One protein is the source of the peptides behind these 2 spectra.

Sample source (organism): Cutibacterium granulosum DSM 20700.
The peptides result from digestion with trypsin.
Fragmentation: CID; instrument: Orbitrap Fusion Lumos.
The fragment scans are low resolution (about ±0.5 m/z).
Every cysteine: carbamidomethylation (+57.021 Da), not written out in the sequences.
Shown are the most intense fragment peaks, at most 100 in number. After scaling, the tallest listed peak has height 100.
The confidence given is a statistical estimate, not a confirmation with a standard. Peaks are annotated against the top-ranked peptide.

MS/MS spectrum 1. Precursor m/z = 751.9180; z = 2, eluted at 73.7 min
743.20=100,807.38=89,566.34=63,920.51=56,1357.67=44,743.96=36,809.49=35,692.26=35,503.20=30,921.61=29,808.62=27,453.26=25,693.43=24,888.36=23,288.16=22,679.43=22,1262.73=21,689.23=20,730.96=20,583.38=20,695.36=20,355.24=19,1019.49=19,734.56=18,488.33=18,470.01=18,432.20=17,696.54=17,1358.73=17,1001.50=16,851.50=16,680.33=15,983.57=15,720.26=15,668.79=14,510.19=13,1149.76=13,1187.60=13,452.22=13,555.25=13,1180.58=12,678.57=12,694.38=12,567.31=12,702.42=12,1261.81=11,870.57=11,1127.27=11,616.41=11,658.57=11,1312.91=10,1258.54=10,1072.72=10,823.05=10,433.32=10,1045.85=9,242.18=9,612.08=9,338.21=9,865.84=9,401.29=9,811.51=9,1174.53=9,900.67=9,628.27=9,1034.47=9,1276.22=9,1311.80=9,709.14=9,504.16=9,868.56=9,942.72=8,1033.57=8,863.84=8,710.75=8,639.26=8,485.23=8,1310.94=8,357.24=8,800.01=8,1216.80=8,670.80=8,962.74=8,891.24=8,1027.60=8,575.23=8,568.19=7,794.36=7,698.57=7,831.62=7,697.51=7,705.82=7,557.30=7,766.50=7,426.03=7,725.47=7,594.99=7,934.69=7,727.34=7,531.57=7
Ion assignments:
b2	242.18
y2	288.16
b3-NH3	338.21
b3	355.24
y3	401.29
b4-H2O	452.22
b4-NH3	453.26
y4	488.33
b5-NH3	566.34
b5-NH3+i	567.31
b5	583.38
b6-NH3	679.43
y6	692.26
precursor-H2O^2	743.20
b7-NH3	794.36
y7	807.38
b7	811.51
b8-NH3	851.50
b8	868.56
y8	920.51
y8+i	921.61
y9	1033.57
y11	1261.81
Best hit: QLLDLIDGM(+15.99)SLLR, firm, 99%

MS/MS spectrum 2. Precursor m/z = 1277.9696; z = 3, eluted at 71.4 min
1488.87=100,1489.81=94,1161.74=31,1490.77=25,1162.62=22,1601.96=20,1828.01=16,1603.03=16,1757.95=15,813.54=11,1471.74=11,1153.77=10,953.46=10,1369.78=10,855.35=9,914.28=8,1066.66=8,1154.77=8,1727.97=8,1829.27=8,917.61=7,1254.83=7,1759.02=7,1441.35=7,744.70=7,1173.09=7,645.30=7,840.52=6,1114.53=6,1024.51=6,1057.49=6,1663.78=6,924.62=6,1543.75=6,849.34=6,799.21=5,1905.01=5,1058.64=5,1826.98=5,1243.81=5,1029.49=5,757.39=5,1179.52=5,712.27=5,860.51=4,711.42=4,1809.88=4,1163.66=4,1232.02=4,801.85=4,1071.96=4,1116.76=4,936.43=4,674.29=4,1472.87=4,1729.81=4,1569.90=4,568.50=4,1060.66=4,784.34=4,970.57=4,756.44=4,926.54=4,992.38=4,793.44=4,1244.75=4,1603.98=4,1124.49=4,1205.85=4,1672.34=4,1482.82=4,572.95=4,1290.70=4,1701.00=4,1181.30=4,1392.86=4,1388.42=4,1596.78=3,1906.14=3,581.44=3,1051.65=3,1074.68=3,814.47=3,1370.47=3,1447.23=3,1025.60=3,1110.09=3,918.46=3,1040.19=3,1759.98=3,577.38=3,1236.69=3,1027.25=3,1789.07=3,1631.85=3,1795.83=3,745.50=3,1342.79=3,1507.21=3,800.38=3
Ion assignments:
b7	711.42
b8	840.52
b18^2	914.28
y17^2 or b9	953.46
b21^2	1066.66
b11	1153.77
b11+i	1154.77
y10	1161.74
y10+i	1162.62
b12-H2O	1236.69
b12	1254.83
y11	1290.70
b13	1369.78
y13-NH3	1471.74
y13-NH3+i	1472.87
y13	1488.87
y13+i	1489.81
b15	1543.75
y14	1601.96
y14+i	1603.03
y15	1701.00
b17	1727.97
y16	1757.95
y16+i	1759.02
y33^2	1789.07
b18	1826.98
y17	1905.01
y17+i	1906.14
Best hit: AALNHGFEIAETDSSALVTFGVIPTEPNTGFGYLHR, firm, 99%

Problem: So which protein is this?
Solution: Mannose-1-phosphate guanylyltransferase (H641_06955, U1EWD7).

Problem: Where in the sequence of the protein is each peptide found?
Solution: QLLDLIDGMSLLR (26-38), AALNHGFEIAETDSSALVTFGVIPTEPNTGFGYLHR (123-158).

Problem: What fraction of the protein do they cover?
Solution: 49 out of 358 residues (14%).